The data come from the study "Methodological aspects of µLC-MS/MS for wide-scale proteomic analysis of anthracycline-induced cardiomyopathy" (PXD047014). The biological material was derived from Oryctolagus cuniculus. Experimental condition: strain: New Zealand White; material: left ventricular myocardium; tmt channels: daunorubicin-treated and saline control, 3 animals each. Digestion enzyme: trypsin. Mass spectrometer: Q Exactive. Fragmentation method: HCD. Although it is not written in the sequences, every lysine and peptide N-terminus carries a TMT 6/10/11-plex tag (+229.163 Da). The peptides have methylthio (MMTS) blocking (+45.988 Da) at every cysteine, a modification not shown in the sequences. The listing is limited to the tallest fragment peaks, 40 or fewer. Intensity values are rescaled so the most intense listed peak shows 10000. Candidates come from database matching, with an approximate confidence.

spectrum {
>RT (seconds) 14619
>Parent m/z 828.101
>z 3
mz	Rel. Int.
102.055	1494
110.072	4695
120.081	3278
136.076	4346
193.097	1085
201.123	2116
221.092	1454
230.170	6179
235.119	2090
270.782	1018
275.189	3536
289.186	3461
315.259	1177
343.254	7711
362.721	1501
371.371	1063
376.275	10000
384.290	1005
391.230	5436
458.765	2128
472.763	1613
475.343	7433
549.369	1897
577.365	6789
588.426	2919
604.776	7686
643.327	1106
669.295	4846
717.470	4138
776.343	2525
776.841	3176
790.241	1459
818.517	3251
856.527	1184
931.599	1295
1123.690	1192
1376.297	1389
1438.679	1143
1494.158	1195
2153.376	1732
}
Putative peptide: IPHFGYCDEVDLTELVK
How sure: 0.99
Molecular formula: C107[13C]8H178N22[15N]2O32S2; Share of listed intensity explained: 83%; Observed mass: 2481.281 Da; Residues whose order the peaks leave open: P2-H3, C7-D8, V10-D11
Explained peaks: 376.28 -> y1, 343.25 -> b1, 604.78 -> b8^2, 475.34 -> y2, 577.37 -> b3, 230.17 -> whole tag, 391.23 -> b5^2, 669.30 -> b9^2, 110.07 -> immonium H, 136.08 -> immonium Y, 717.47 -> y4, 289.19 -> b3^2, 120.08 -> immonium F, 818.52 -> y5, 776.84 -> b11^2+i, 588.43 -> y3, 776.34 -> b11^2, 235.12 -> int PH, 549.37 -> a3, 472.76 -> b6^2, 362.72 -> b4^2, 102.06 -> immonium E, 221.09 -> int GY, 931.60 -> y6, 315.26 -> a1, 193.10 -> int GY-CO